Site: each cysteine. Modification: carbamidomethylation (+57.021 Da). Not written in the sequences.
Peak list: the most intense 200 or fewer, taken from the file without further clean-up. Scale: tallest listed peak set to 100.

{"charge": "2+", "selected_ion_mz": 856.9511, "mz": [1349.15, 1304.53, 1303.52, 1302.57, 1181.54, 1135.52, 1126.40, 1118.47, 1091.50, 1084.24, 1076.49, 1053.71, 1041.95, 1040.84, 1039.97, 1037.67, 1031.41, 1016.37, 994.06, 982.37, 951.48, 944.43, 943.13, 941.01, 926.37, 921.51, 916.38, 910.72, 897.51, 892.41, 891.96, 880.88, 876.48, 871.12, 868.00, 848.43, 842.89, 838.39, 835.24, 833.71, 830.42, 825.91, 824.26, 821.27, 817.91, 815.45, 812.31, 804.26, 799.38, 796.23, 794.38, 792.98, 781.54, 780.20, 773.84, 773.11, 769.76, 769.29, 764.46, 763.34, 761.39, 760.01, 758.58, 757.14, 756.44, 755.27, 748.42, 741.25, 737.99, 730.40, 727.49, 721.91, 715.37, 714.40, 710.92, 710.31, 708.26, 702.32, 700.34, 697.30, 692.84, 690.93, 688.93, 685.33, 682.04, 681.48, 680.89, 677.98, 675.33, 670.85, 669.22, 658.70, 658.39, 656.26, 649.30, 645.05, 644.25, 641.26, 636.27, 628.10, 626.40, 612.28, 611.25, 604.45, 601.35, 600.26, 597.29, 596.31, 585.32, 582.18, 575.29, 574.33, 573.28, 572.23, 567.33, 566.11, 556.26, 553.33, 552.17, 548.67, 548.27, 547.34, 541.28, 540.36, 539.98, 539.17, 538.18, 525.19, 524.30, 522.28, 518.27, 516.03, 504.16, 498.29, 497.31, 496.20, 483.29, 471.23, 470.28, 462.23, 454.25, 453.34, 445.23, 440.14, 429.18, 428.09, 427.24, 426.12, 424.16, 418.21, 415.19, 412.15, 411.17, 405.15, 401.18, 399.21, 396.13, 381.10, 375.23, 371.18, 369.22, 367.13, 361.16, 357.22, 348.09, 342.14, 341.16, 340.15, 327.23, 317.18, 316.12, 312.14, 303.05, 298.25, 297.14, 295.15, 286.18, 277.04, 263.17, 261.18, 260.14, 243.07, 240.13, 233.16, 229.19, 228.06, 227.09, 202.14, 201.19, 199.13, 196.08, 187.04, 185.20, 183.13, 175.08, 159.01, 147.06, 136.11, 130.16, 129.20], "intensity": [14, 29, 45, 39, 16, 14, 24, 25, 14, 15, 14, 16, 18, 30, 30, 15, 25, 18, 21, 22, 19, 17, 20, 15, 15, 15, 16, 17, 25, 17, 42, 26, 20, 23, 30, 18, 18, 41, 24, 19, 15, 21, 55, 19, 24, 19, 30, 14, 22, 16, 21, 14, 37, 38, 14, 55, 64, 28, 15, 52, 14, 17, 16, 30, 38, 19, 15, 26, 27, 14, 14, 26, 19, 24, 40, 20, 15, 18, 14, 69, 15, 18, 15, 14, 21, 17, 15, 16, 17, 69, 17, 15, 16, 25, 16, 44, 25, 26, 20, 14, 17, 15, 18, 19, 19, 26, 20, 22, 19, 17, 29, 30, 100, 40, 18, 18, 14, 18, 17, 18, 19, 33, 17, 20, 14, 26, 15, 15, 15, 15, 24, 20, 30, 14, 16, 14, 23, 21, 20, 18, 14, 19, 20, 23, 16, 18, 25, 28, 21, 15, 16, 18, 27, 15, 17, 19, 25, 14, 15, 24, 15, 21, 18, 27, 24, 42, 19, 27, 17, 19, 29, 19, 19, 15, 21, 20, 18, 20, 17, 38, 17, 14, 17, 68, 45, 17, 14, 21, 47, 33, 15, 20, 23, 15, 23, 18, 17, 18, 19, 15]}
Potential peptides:
* DILEQGLELEPTDLK (90%)
Mods: none | Formula: C75H125N17O28 | Share of listed intensity explained: 10% | Protein's organism: Trichodesmium erythraeum | Measured neutral mass: 1711.888 Da | Order not fixed by the main ion series: D1-I2, Q5-G6, P11-T12
Explained peaks:
573.28,y5
201.19,a2
229.19,b2
342.14,b3
574.33,y5 isotope
769.29,b7
656.26,b6
471.23,b4
453.34,b4-H2O
815.45,y7
702.32,y6
147.06,y1
260.14,y2
944.43,y8
375.23,y3

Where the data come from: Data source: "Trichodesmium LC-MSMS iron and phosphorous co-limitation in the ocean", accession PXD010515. The sample originates from Trichodesmium erythraeum IMS101. Sample details: strain: IMS101. Enzyme used for proteolysis: trypsin. The spectra were recorded on Orbitrap Fusion. Expect fragment mass errors of up to 0.5 m/z.